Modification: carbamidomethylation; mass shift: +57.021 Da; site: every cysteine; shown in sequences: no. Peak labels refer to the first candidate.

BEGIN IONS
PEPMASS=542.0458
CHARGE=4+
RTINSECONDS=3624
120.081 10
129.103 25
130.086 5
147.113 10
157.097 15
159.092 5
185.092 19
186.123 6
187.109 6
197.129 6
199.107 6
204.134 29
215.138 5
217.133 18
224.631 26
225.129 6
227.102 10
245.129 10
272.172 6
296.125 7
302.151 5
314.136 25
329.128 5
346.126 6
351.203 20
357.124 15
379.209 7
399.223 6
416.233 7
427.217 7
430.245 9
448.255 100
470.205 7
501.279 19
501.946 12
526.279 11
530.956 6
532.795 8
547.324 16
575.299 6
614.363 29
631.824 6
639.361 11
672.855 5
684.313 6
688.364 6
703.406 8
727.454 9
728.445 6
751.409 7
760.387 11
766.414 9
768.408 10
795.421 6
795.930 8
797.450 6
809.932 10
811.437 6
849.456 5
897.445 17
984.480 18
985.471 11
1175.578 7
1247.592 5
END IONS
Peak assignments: [(147.113, "y1"), (204.134, "y2"), (351.203, "y3"), (448.255, "y4"), (224.631, "y4++"), (547.324, "y5"), (703.406, "y7"), (185.092, "b2"), (314.136, "b3"), (427.217, "b4"), (684.313, "b6"), (631.824, "b11++"), (760.387, "b14++"), (809.932, "b15++"), (129.103, "y1-H2O"), (130.086, "y1-NH3"), (186.123, "y2-H2O"), (187.109, "y2-NH3"), (430.245, "y4-H2O"), (296.125, "b3-H2O"), (157.097, "a2"), (399.223, "a4"), (197.129, "internal VP"), (199.107, "internal PE-CO"), (217.133, "internal PF-CO"), (227.102, "internal PE"), (245.129, "internal PF"), (302.151, "internal PFG"), (120.081, "F immonium")]
Putative peptide: SPEIQEALHKEVTGVVPFGK (99%)
Formula: C98H157N25O30 | Calculated monoisotopic mass: 2164.1528 Da | Precursor mass error: +0.6 ppm | Intensity explained: 58% | Protein: Sterol 26-hydroxylase, mitochondrial (Cyp27a1, Q9DBG1) | Residues: 356-375

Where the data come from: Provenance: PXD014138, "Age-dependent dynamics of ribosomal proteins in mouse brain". The specimen is from Mus musculus. Recorded for this sample: strain: CD-1 IGS. The protein sample was treated with trypsin for digestion. Instrument used: Orbitrap Fusion.